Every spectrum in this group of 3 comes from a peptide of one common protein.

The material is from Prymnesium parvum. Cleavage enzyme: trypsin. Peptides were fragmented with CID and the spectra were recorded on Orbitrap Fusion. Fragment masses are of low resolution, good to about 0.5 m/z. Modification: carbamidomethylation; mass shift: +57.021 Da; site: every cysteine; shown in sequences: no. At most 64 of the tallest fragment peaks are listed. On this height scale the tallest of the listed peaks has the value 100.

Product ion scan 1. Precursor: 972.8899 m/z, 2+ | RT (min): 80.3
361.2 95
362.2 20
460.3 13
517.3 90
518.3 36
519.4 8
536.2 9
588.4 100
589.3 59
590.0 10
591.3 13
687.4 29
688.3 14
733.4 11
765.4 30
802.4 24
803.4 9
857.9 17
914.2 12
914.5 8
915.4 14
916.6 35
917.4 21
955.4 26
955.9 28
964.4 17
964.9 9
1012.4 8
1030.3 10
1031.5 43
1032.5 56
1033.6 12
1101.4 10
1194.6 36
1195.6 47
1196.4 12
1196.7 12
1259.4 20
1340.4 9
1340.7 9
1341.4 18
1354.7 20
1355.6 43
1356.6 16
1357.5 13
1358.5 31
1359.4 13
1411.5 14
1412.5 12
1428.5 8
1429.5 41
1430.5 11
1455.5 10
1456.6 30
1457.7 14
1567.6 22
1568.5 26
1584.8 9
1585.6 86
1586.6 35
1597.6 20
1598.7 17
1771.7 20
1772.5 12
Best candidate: ACEETCYDNDVAGVWR
Reliability: 99%
Marked peaks: 361.2 = y2 | 362.2 = y2 iso1 | 460.3 = y3 | 517.3 = y4 | 518.3 = y4 iso1 | 588.4 = y5 | 591.3 = b5 | 687.4 = y6 | 688.3 = y6 iso1 | 733.4 = b6-H2O | 802.4 = y7 | 803.4 = y7 iso1 | 916.6 = y8 | 917.4 = y8 iso1 | 1031.5 = y9 | 1194.6 = y10 | 1340.4 = b11-NH3 | 1354.7 = y11 | 1411.5 = b12-NH3 | 1412.5 = b12-NH3 iso1 | 1428.5 = b12 | 1455.5 = y12 | 1567.6 = b14-NH3 | 1568.5 = b14-NH3 iso1 | 1584.8 = y13

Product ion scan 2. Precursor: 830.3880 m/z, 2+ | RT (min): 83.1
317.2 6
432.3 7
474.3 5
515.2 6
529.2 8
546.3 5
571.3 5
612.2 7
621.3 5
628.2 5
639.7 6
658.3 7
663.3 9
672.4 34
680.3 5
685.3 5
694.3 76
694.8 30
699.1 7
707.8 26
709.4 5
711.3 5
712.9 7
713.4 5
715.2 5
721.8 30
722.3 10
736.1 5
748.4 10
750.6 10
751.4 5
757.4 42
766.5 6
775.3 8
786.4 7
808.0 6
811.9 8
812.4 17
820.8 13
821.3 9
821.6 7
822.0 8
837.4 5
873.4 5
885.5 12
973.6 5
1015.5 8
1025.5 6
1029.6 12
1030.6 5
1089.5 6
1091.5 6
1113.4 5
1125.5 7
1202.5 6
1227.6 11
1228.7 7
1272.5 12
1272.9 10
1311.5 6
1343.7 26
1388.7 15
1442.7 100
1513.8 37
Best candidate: FM(+15.99)YLGM(+15.99)PLADGDVAK
Reliability: 85%
Next best: SNLCAVHVDEFAVAQ [10%]
Marked peaks (first sequence): 317.2 = y3 | 432.3 = y4 | 571.3 = b4 | 628.2 = b5 | 775.3 = b6 | 821.3 = precursor-H2O++ | 885.5 = y9 | 1015.5 = y10-NH3 | 1089.5 = y11 | 1343.7 = b12 | 1442.7 = b13 | 1513.8 = b14

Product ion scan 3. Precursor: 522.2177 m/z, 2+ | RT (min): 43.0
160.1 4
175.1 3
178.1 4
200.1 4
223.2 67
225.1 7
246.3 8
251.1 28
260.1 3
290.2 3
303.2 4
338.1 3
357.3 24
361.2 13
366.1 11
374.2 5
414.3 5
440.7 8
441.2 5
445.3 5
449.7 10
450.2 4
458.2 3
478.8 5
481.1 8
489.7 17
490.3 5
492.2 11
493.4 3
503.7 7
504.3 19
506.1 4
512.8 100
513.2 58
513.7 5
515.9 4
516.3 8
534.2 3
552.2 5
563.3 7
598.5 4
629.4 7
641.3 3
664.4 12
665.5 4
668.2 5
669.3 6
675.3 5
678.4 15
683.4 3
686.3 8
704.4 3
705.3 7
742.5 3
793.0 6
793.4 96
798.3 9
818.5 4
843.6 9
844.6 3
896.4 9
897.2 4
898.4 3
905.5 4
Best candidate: SYDDAMDVK
Reliability: 99%
Marked peaks: 223.2 = a2 | 246.3 = y2 | 251.1 = b2 | 338.1 = a3 | 361.2 = y3 | 366.1 = b3 | 478.8 = y8++ | 481.1 = b4 | 492.2 = y4 | 493.4 = y4 iso1 | 512.8 = precursor-H2O++ | 534.2 = b5-H2O | 552.2 = b5 | 563.3 = y5 | 678.4 = y6 | 793.4 = y7 | 798.3 = b7

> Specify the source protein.
Uncharacterized protein (AB1Y20_002485, A0AB34JAR8).

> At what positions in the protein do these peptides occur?
ACEETCYDNDVAGVWR (543-558), FMYLGMPLADGDVAK (639-653), SYDDAMDVK (654-662).

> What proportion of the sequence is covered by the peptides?
40 of 686 residues (6%).